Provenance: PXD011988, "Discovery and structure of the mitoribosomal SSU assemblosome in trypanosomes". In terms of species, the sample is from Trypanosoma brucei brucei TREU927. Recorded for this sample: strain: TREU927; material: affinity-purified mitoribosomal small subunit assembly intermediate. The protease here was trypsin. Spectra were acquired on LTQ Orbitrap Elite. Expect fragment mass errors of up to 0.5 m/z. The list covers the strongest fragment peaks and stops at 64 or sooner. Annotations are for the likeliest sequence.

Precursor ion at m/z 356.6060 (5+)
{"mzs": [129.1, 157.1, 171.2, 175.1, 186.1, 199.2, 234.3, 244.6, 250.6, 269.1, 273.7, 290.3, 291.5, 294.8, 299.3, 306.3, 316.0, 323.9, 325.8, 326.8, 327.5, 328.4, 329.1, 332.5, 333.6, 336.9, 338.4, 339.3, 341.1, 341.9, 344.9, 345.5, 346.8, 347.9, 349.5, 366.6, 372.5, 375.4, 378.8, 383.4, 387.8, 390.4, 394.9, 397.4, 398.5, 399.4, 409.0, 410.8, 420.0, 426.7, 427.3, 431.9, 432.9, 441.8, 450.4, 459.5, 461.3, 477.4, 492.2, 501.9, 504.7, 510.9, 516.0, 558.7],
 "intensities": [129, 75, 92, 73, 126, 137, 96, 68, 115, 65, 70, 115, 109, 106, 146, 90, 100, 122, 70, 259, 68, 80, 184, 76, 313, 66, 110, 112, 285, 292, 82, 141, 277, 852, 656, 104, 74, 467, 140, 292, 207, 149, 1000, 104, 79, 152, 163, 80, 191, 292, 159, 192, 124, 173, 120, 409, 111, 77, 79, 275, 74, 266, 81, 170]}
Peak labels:
y3 341.1
y7^2+ 375.4
y8^2+ 431.9
y10^2+ 510.9
b9^2+ 459.5
b10^2+ 516.0
b2 or y2-H2O 186.1
b8^2+ or b12^3+ 409.0
Candidates, best first:
1. GKPHLIIGTIGHVDHGK, 0.99
Mods: none | Elemental formula: C80H131N25O21 | Theoretical neutral mass: 1777.9951 Da | Share of listed intensity explained: 17% | Bond coverage: 4 of 16 | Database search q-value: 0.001 | Protein match: Elongation factor TU, putative (Tb10.389.0070, Q388R1) | Organism: Trypanosoma brucei | Stretches of unproven order: G1-I7, G8-T9, G11-D14, H15-K17